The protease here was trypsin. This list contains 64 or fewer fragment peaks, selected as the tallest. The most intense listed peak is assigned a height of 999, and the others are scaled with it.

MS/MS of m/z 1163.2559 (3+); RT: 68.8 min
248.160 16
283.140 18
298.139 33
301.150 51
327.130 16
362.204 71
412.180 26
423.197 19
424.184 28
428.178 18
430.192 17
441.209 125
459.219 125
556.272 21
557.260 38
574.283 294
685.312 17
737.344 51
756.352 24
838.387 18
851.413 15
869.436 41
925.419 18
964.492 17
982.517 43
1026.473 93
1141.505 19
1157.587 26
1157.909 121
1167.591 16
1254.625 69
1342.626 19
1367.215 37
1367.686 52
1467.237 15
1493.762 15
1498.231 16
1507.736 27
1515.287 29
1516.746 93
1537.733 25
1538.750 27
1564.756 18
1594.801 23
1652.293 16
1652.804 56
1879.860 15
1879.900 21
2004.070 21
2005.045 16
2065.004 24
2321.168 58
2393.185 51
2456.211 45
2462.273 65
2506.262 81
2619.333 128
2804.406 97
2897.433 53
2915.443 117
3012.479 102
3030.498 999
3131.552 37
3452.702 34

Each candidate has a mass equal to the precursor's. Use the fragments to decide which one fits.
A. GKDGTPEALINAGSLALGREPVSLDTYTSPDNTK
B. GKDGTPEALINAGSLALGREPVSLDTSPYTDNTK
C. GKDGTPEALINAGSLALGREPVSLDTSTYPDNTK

Option C.

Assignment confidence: secure
Peaks accounted for:
m/z 574.283: y5
m/z 2619.333: y25
m/z 459.219: b5
m/z 441.209: b5-H2O
m/z 2915.443: y28-NH3
m/z 3012.479: y29-NH3
m/z 1026.473: y9
m/z 2506.262: y24
m/z 362.204: y3
m/z 2462.273: b25
m/z 2321.168: y22
m/z 2897.433: b29-NH3
m/z 1367.686: b28-NH3++
m/z 301.150: b3
m/z 737.344: y6
m/z 982.517: b10
m/z 869.436: b9
m/z 557.260: y5-NH3
m/z 1367.215: b28-H2O++
m/z 298.139: PEA internal
m/z 1515.287: y29++
m/z 1157.587: p-NH3+++
m/z 1537.733: y14
m/z 756.352: b8
m/z 1879.900: y17
m/z 556.272: b6
m/z 1141.505: y10
m/z 925.419: y8
m/z 283.140: b3-H2O
m/z 838.387: y7
m/z 428.178: PDNT internal
m/z 685.312: b7
m/z 327.130: PDN internal
m/z 248.160: y2
m/z 1167.591: b12
m/z 851.413: b9-H2O